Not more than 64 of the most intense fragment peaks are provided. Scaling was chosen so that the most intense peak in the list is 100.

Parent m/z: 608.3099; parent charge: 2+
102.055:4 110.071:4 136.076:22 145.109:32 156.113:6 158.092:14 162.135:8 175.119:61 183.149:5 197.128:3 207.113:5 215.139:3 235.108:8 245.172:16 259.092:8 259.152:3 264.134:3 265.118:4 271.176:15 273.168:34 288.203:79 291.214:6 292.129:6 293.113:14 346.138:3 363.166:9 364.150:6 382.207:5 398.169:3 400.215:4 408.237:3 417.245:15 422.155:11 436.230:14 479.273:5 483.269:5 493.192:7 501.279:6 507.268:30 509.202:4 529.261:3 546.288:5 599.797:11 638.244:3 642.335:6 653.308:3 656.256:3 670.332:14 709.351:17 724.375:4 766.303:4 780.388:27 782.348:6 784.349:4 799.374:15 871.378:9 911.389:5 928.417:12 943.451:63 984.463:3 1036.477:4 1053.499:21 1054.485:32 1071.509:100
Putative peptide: (itraq4)-QYAYEEIR
Estimated probability: 99%
Close rivals: none in contention
Mods: an iTRAQ 4-plex tag on the N-terminus
Calculated monoisotopic mass: 1214.6053 Da
Precursor mass error: -0.1 ppm
Intensity explained: 70%
Neutral mass: 1214.605 Da
Ions assigned:
y1 +R: 175.119
y2 +I: 288.203
y3 +E: 417.245
y4 +E: 546.288
y5 +Y: 709.351
y6 +A: 780.388
y7 +Y: 943.451
b1 +(itraq4)-Q: 273.168
b2 +Y: 436.230
b3 +A: 507.268
b4 +Y: 670.332
b5 +E: 799.374
b6 +E: 928.417
y1-NH3: 158.092
y2-NH3: 271.176
y3-NH3: 400.215
y4-NH3: 529.261
b4-NH3: 653.308
b5-NH3: 782.348
b6-NH3: 911.389
a1: 245.172
a2: 408.237
a3: 479.273
a4: 642.335
precursor-NH3²⁺: 599.797
internal-YA-CO: 207.113
internal-YA: 235.108
internal-EE: 259.092
internal-YE-CO: 265.118
internal-YE: 293.113
internal-AYE-H2O: 346.138
internal-AYE: 364.150
internal-YAY: 398.169
internal-YEE: 422.155
internal-AYEE: 493.192
imm. E: 102.055
imm. Y: 136.076
tag ion: 145.109

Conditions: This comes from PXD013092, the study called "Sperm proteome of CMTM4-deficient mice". Sample origin: Mus musculus. Sample details: material: sperm; itraq mix: Cmtm4 knockout and wild type. The protease used was trypsin. What were the spectra measured on? Q Exactive.